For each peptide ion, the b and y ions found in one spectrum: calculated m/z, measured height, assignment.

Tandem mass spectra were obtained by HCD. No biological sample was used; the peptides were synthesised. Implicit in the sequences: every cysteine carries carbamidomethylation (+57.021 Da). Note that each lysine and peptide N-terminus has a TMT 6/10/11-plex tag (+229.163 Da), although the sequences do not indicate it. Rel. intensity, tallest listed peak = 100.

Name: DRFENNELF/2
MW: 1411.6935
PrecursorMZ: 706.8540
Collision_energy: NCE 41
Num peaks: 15
166.086 33 y1+
279.170 8 y2+
345.197 41 b1+
389.208 34 b4++
446.230 35 b5++
501.298 13 b2+
503.251 100 b6++
567.773 86 b7++
624.315 10 b8++
648.367 4 b3+
777.409 20 b4+
891.452 30 b5+
1005.495 45 b6+
1068.511 10 y8+
1134.538 34 b7+

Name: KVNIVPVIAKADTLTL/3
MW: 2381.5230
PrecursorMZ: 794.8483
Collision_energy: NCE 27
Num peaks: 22
233.150 4 y2+
400.773 3 b3++
457.315 15 b4++
506.850 100 b5++
555.376 2 b6++
604.910 11 b7++
661.452 7 b8++
685.926 12 y11++
696.971 5 b9++
735.461 1 y12++
875.600 5 b10++
911.118 2 b11++
913.624 2 b4+
968.632 2 b12++
990.603 2 y7+
1012.692 9 b5+
1019.156 2 b13++
1061.640 4 y8+
1075.698 4 b14++
1174.724 3 y9+
1370.846 19 y11+
1469.914 1 y12+

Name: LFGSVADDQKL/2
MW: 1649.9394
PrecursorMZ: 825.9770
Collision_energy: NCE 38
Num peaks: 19
343.254 100 b1+
489.360 27 y2+
490.323 34 b2+
547.344 20 b3+
617.418 74 y3+
634.376 37 b4+
732.445 37 y4+
733.445 32 b5+
760.430 12 b10++
804.482 13 b6+
847.472 15 y5+
918.509 22 y6+
919.509 34 b7+
1017.578 7 y7+
1034.536 36 b8+
1104.610 6 y8+
1161.631 16 y9+
1162.594 16 b9+
1308.700 20 y10+

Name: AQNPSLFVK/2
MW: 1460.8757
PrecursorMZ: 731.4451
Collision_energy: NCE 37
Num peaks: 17
301.207 76 b1+
376.276 100 y1+
429.266 81 b2+
460.294 2 y6++
475.344 41 y2+
543.309 83 b3+
622.413 41 y3+
640.362 6 b4+
727.394 22 b5+
735.497 16 y4+
822.529 10 y5+
840.478 24 b6+
919.581 51 y6+
987.546 23 b7+
1033.624 12 y7+
1086.615 11 b8+
1161.683 6 y8+

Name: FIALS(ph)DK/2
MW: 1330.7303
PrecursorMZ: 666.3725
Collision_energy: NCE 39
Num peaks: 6
376.276 100 y1+
377.239 73 b1+
490.323 46 b2+
491.303 18 y2+
561.360 40 b3+
674.444 15 b4+

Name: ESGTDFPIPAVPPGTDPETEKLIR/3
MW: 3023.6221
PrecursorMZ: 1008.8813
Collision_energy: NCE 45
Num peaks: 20
175.119 6 y1+
288.203 1 y2+
359.213 9 b1+
401.287 1 y3+
446.245 5 b2+
494.821 1 y6++
503.266 4 b3+
604.314 6 b4+
607.869 12 y8++
719.341 100 b5+
758.545 5 y4+
792.943 2 y12++
866.409 40 b6+
887.588 1 y5+
963.462 12 b7+
988.635 4 y6+
1076.546 9 b8+
1214.731 27 y8+
1487.827 1 y11+
1584.879 1 y12+

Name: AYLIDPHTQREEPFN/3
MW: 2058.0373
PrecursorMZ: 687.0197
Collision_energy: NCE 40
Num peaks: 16
133.061 20 y1+
280.129 12 y2+
301.207 58 b1+
377.182 20 y3+
460.217 10 y7++
464.271 85 b2+
577.355 84 b3+
579.270 4 y9++
627.797 1 y10++
690.439 21 b4+
791.368 3 y6+
805.466 100 b5+
919.427 5 y7+
1020.474 20 y8+
1157.533 3 y9+
1254.586 2 y10+

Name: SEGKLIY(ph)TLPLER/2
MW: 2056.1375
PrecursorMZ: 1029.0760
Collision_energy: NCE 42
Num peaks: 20
175.119 100 y1+
304.162 17 y2+
317.202 25 b1+
417.246 5 y3+
446.245 24 b2+
503.266 10 b3+
514.298 82 y4+
543.850 26 b6++
627.382 17 y5+
665.365 10 b7++
715.888 13 b8++
728.430 11 y6+
772.430 10 b9++
860.524 36 b4+
971.460 7 y7+
973.608 27 b5+
1084.544 9 y8+
1086.692 16 b6+
1197.628 8 y9+
1329.722 4 b7+

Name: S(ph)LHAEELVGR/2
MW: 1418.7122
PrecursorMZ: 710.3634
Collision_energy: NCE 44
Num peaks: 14
175.119 100 y1+
232.140 39 y2+
331.209 30 y3+
397.169 19 b1+
424.199 22 b5++
444.293 68 y4+
455.741 9 y8++
488.721 17 b6++
573.336 48 y5+
647.312 3 b3+
702.378 25 y6+
773.415 51 y7+
910.474 24 y8+
1023.558 9 y9+